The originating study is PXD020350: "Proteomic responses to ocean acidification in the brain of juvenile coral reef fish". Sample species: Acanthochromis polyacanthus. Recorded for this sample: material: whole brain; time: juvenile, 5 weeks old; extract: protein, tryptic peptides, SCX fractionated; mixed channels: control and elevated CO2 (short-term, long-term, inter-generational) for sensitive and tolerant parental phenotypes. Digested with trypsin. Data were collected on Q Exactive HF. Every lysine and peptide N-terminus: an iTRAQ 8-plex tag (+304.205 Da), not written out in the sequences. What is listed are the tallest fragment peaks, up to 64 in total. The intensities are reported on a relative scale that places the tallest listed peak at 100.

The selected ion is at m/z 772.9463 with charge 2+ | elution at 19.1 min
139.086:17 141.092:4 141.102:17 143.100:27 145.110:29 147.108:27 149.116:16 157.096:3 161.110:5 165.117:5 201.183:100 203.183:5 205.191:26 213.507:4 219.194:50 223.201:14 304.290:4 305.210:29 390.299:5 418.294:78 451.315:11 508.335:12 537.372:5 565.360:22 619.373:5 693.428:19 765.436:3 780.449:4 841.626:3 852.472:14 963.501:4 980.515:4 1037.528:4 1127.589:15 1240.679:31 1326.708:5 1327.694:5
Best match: LFQSEQGK, 0.99
Monoisotopic mass: 1543.8820 Da | Mass error: -2.5 ppm | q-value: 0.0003 | From protein: Serotransferrin (A0A3Q1FJK2) | Precursor neutral mass: 1543.878 Da
Fragment annotation: whole tag (305.210), a1 (390.299), b1 (418.294), y1 (451.315), y2 (508.335), a2 (537.372), b2 (565.360), y3-17 (619.373), b3 (693.428), y4 (765.436), b4 (780.449), y5 (852.472), y6-17 (963.501), y6 (980.515), y7 (1127.589)